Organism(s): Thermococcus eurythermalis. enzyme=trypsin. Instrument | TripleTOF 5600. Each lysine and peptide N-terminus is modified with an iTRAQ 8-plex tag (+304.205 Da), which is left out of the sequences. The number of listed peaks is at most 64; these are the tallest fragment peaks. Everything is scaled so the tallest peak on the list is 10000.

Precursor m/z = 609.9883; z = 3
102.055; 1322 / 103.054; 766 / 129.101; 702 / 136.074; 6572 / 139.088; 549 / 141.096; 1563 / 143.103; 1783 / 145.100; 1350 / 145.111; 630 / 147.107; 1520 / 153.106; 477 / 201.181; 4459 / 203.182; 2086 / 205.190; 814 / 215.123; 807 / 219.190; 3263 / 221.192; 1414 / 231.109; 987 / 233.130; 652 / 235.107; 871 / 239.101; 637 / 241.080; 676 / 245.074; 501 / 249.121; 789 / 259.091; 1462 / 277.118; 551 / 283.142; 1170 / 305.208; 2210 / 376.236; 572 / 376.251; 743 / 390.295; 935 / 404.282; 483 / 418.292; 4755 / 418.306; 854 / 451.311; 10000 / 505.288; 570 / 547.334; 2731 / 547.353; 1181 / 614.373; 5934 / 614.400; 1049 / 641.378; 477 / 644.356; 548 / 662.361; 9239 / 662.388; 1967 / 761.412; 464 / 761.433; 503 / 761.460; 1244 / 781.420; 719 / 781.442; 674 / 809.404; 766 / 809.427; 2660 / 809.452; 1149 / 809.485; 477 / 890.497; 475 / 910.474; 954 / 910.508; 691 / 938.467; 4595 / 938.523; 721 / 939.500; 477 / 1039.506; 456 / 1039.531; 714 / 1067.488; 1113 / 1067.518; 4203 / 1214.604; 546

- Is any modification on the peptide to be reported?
  No modifications to list.

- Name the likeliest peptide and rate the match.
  {"LEDFEEFYK": "99%"}

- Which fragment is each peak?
    451.311 y(1)
  614.373 y(2)
  761.460 y(3)
  890.497 y(4)
  418.292 b(1)
  547.334 b(2)
  662.361 b(3)
  809.427 b(4)
  938.467 b(5)
  1067.518 b(6)
  1214.604 b(7)
  644.356 b(3)-H2O
  390.295 a(1)
  910.474 a(5)
  241.080 int. EE-H2O
  245.074 int. ED
  249.121 int. FE-CO
  259.091 int. EE
  277.118 int. FE
  102.055 imm(E)
  136.074 imm(Y)
  305.208 cleaved tag